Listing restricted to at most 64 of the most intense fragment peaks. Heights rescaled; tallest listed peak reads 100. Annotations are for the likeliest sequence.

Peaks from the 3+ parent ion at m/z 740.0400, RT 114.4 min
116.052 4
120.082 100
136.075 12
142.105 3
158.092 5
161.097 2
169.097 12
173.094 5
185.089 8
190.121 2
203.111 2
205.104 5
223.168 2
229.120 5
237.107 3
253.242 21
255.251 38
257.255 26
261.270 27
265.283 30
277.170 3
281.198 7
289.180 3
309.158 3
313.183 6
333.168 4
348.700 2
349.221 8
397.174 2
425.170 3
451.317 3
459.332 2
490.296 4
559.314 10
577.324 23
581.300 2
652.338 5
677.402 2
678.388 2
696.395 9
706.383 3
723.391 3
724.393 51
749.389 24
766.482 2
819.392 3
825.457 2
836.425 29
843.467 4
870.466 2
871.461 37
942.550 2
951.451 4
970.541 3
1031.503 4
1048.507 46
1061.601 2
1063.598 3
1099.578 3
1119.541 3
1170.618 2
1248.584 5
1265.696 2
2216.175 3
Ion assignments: 581.30 is y5, 652.34 is y6 +A, 749.39 is y7 +P, 836.43 is y8 +S, 951.45 is y9 +D, 1048.51 is y10 +P, 1119.54 is y11 +A, 1248.58 is y12 +E, 490.30 is b2 +(tmtpro)-GQ, 577.32 is b3 +S, 724.39 is b4 +F, 871.46 is b5 +F, 970.54 is b6 +V, 1099.58 is b7 +E, 1170.62 is b8 +A, 158.09 is y1-NH3, 819.39 is y8-NH3, 559.31 is b3-H2O, 706.38 is b4-H2O, 696.40 is a4, 843.47 is a5, 169.10 is internal AP, 229.12 is internal VE, 397.17 is internal PDSP, 120.08 is imm F, 136.08 is imm Y
Peptide: (tmtpro)-GQSFFVEAPDSPATAAYR
How sure: very high
Formula: C94[13C]7H149N23[15N]2O31; Matched intensity: 62%; Bonds covered: 12 of 17; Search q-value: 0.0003; Order not shown by the fragments: G1-Q2, T14-R18

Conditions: Species of origin: Cricetulus griseus. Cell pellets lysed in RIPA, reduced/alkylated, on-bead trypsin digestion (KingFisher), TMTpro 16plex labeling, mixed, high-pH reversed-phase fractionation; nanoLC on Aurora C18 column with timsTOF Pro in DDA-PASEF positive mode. Recorded for this sample: run type: fraction series; strain: CHO-K1 GS; material: cells; extract: tryptic peptides, high pH reversed-phase fraction; fraction: fraction 2. enzyme=trypsin. The instrument used was timsTOF Pro.